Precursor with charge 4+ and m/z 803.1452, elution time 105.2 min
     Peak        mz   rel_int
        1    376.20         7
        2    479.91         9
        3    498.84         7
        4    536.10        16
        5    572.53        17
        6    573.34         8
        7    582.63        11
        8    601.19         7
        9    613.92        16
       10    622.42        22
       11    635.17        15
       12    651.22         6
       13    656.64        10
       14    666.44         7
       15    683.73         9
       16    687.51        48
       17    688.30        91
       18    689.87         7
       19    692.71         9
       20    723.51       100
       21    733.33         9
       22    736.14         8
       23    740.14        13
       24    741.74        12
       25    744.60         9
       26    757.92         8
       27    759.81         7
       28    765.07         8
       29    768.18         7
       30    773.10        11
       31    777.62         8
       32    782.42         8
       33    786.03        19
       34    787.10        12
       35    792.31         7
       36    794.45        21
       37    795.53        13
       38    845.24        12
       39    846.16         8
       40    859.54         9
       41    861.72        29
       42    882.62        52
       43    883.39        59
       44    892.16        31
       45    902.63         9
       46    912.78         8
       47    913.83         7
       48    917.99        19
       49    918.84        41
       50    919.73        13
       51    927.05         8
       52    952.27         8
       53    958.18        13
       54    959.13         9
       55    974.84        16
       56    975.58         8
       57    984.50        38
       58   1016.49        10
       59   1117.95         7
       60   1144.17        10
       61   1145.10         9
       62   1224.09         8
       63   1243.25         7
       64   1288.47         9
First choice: [TMT6plex]-NGWEEIGEVDENYAPIHTYQVC[Carbamidomethyl]K[TMT6plex]
Confidence: 99%
Mods: a TMT 6/10/11-plex tag on the N-terminus, carbamidomethylation on C22 and a TMT 6/10/11-plex tag on K23 | Calculated monoisotopic mass: 3208.5541 Da | Share of listed intensity explained: 40% | Bond coverage: 10 of 22
Fragment ions: y1 (376.20), y2 (536.10), y7^2 (582.63), y3 (635.17), y9^2 or a4 (688.30), y10^2 (723.51), b11^2 (744.60), b12-18^2 (792.31), b5 (845.24), b5 M+1 (846.16), y12^2 (861.72), b13^2 (883.39), b14^2 (918.84), b19^2 (1224.09), b9 (1243.25), b20^2 (1288.47)

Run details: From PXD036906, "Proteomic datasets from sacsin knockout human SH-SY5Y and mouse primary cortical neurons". Source organism: Mus musculus. Digestion was done with trypsin. Dissociation method: CID. Low-resolution MS/MS; allow 0.5 m/z on fragment masses.